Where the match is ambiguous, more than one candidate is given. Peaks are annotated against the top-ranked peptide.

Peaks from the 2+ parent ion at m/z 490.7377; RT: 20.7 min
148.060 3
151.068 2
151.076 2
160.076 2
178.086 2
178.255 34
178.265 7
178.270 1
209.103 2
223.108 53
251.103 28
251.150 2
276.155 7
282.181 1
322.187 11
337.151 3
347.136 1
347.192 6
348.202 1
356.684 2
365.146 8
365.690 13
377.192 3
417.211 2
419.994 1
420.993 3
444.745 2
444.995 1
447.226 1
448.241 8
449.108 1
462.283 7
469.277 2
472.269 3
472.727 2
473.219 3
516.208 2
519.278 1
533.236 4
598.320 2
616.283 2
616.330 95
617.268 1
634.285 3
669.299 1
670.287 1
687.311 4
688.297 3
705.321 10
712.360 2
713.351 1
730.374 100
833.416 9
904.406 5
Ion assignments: 148.060: y1 +E | 276.155: y2 +K | 347.192: y3 +A | 448.241: y4 +T | 519.278: y5 +A | 616.330: y6 +P | 730.374: y7 +N | 365.690: y7++ | 447.226: y8++ +Y | 251.103: b2 +SY | 365.146: b3 +N | 533.236: b5 +PA | 634.285: b6 +T | 705.321: b7 +A | 833.416: b8 +K | 417.211: b8++ | 598.320: y6-H2O | 712.360: y7-H2O | 713.351: y7-NH3 | 356.684: y7-H2O++ | 347.136: b3-H2O | 516.208: b5-NH3 | 687.311: b7-H2O | 688.297: b7-NH3 | 223.108: a2 | 337.151: a3 | 469.277: internal PATAK
Rank 1: SYNPATAKE
Assignment confidence: near certain, 99%
Modified residues: none
Bonds covered: 8 of 8
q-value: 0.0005
Protein: Carbonic anhydrase 1 (CA1, P00915)
Residues: 51-59
Neutral mass: 979.461 Da
Stretches of unproven order: none

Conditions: Source organism: Homo sapiens. Experimental condition: material: brain tumor tissue; clinical group: medulloblastoma; extract: HLA class I immunoprecipitation (W6/32). The samples were not digested with a protease. Mass spectrometer: Orbitrap Fusion Lumos. Fragmentation method: CID.